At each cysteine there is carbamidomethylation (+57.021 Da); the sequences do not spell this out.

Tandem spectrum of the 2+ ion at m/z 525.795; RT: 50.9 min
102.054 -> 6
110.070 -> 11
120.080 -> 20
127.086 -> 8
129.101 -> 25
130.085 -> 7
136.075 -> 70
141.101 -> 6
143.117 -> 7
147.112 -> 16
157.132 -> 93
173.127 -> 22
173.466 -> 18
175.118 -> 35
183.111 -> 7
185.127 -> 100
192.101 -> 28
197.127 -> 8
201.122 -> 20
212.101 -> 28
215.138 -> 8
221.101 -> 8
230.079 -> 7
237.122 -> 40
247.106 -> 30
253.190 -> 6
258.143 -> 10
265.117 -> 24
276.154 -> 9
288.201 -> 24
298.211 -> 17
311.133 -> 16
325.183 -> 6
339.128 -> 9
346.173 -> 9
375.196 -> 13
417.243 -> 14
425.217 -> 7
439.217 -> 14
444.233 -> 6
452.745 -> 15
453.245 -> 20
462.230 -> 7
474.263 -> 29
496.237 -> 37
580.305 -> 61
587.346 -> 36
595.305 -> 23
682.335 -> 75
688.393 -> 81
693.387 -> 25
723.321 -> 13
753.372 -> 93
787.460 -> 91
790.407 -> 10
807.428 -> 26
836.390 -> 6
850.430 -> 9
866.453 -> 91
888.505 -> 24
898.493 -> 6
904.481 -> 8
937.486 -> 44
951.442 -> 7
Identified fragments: {"y1 +K": 147.112, "y2 +E": 276.154, "y3 +Y": 439.217, "y4 +G": 496.237, "y5 +V": 595.305, "y6 +S": 682.335, "y7 +A": 753.372, "y8 +L": 866.453, "y9 +A": 937.486, "b2 +LA": 185.127, "b3 +L": 298.211, "y1-18": 129.101, "y1-17": 130.085, "y2-18": 258.143, "y8-17^2": 425.217, "a2": 157.132, "imm E": 102.054, "imm Y": 136.075}
ID: LALASVGYEK
Probability: 99%
Chemical formula: C48H79N11O15 | Intensity explained: 45% | Backbone bonds with an ion: 9 of 9 | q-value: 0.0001 | From protein: Programmed cell death 6-interacting protein (ROHU_020734, A0A498NAQ7) | Organism: Labeo rohita | Neutral mass: 1049.575 Da
Probable co-eluting peptide: YTVTLVAER, 2+, precursor 526.29. Ions: y1 175.118, b2 265.117, y3 375.196, y4 474.263, y5 587.346, y6 688.393, y7 787.460, y8 888.505

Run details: Sampled organism(s): Labeo rohita. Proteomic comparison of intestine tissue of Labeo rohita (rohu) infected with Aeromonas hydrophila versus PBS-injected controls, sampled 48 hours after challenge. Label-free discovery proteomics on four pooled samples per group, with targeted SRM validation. Sample details: material: intestine tissue; treatment: vehicle (PBS injection); time: 48 hours post infection. The proteins had been digested by trypsin. Which instrument and fragmentation? Orbitrap Fusion and HCD.